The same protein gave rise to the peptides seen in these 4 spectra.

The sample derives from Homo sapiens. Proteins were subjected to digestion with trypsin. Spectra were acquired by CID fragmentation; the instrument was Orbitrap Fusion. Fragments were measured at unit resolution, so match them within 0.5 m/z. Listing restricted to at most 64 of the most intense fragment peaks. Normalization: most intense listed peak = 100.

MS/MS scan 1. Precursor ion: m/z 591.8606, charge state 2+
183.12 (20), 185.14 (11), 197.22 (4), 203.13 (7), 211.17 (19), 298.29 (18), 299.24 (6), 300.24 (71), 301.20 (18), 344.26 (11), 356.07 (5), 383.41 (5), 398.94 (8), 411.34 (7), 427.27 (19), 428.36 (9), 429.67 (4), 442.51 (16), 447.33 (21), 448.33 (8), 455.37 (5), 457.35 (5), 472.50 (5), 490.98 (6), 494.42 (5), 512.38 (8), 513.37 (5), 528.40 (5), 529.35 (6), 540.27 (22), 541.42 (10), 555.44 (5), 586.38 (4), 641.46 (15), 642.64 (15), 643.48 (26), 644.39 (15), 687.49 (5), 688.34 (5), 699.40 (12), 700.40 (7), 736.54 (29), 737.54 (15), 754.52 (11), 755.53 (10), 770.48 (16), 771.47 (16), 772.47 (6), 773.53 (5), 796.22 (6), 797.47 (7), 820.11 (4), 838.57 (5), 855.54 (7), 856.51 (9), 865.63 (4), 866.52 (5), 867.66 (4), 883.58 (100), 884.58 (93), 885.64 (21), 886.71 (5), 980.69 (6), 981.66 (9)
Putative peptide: LALLEPVFPIA, almost certain
Peak labels:
185.14 → b2
203.13 → y2
298.29 → b3
300.24 → y3
383.41 → a4
411.34 → b4
447.33 → y4
448.33 → y4 M+1
512.38 → a5
528.40 → y5-H2O
540.27 → b5
541.42 → b5 M+1
643.48 → y6
736.54 → b7
737.54 → b7 M+1
754.52 → y7-H2O
865.63 → b8-H2O
883.58 → b8

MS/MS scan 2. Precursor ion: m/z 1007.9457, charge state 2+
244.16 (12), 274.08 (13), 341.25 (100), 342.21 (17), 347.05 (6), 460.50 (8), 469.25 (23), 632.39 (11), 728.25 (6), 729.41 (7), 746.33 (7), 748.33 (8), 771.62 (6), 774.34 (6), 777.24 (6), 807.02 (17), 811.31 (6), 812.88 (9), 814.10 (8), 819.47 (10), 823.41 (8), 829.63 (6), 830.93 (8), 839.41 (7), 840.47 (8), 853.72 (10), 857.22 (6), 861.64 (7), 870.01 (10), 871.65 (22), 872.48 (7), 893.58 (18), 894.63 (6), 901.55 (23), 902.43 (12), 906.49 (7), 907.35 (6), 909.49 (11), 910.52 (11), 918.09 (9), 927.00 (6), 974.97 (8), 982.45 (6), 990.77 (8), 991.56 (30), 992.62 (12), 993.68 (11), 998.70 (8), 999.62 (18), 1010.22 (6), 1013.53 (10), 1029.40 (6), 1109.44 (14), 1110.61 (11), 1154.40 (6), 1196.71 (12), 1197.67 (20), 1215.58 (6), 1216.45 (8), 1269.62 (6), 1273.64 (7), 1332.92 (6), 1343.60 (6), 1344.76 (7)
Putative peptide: LC(cam)EGPDFSTDFNYKPPQ, almost certain
Peak labels:
244.16 → y2
274.08 → b2
341.25 → y3
469.25 → y4
632.39 → y5
729.41 → y6-NH3
746.33 → y6
807.02 → y14(2+)
819.47 → b7
871.65 → y15(2+)
893.58 → y7
894.63 → y7 M+1
906.49 → b8
991.56 → y8-NH3
992.62 → y8-NH3 M+1
1109.44 → y9
1110.61 → y9 M+1
1196.71 → y10
1269.62 → b11
1343.60 → y11

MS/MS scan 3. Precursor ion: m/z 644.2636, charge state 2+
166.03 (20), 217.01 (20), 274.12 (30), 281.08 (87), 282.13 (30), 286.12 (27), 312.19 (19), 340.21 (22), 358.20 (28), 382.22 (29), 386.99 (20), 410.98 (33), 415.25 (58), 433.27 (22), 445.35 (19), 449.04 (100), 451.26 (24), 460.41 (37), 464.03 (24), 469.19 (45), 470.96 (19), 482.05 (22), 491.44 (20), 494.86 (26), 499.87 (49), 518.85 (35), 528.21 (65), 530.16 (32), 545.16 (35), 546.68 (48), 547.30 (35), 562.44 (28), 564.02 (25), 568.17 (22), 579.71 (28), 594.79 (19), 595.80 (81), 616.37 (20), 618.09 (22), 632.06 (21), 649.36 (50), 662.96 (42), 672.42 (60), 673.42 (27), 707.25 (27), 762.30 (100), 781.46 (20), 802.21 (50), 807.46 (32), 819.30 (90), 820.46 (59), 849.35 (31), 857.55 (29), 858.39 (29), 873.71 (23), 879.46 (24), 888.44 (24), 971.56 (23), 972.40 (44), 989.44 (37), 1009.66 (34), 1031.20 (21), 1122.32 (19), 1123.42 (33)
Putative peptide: LC(cam)EGPDFSTDF, almost certain
Peak labels:
166.03 → y1
274.12 → b2
281.08 → y2
382.22 → y3
451.26 → y4-H2O
469.19 → y4
616.37 → y5
819.30 → b7
820.46 → b7 M+1
888.44 → b8-H2O
989.44 → b9-H2O
1122.32 → b10

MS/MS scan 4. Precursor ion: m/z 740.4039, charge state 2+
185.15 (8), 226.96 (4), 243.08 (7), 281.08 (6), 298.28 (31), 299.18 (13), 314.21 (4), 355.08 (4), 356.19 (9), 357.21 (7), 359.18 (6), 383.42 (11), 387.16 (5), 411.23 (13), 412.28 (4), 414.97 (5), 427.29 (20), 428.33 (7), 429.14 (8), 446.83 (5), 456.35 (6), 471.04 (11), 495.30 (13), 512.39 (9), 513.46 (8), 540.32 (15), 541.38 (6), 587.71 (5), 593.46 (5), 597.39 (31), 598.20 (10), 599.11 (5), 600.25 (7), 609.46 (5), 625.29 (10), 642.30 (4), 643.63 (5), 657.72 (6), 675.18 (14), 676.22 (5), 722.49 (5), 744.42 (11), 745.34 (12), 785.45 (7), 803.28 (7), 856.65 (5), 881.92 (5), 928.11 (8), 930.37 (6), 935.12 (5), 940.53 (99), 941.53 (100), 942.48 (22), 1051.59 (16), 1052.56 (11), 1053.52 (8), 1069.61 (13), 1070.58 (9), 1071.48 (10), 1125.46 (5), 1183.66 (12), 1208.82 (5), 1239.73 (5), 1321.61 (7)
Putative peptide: LALLEPVFPIAC(cam)H, almost certain
Peak labels:
185.15 → b2
298.28 → b3
383.42 → a4
387.16 → y3
411.23 → b4
412.28 → b4 M+1
471.04 → y8(2+)
512.39 → a5
540.32 → b5
541.38 → b5 M+1
597.39 → y5
598.20 → y5 M+1
609.46 → a6
744.42 → y6
940.53 → y8
1051.59 → y9-H2O
1052.56 → y9-H2O M+1
1069.61 → y9
1070.58 → y9 M+1

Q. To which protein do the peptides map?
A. M-phase phosphoprotein 8 (MPHOSPH8, Q99549).

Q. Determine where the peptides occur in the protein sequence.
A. LALLEPVFPIA (742-752), LALLEPVFPIACH (742-754), LCEGPDFSTDF (756-766), LCEGPDFSTDFNYKPPQ (756-772).

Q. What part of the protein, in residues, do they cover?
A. Sequence coverage is 3% (30 of 860 residues).